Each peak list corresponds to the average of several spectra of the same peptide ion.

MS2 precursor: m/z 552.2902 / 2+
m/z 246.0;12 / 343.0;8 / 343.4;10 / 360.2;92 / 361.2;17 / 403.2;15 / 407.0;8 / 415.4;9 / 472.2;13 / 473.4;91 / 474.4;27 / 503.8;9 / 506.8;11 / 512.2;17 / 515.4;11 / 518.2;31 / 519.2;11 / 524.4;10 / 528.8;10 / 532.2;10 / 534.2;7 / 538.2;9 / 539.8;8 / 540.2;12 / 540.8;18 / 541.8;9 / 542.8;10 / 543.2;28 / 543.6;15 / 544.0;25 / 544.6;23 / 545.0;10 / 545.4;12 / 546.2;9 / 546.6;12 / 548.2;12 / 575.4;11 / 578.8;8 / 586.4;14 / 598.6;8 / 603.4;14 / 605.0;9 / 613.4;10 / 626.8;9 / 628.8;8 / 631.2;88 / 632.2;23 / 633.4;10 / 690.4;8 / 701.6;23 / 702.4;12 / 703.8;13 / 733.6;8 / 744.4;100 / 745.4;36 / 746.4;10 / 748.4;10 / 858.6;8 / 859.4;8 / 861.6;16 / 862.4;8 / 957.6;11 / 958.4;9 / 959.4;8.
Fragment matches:
744.4	b_6
360.2	y_3
473.4	y_4
631.2	b_5
745.4	b_6 iso1
518.2	b_4
474.4	y_4 iso1
632.2	b_5 iso1
361.2	y_3 iso1
543.6	prec-18^2
403.2	b_3
586.4	y_5
519.2	b_4 iso1
415.4	y_7^2
Leading candidate: E(-18.01)YQDLLNVK
Est. probability: 0.99
PTMs: cyclisation to pyroglutamate on E1
Elemental formula: C50H78N12O16
Theoretical neutral mass: 1102.5659 Da

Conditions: Sample source (organism): Danio rerio. Acquired with CID fragmentation. Low-resolution MS/MS; allow 0.5 m/z on fragment masses.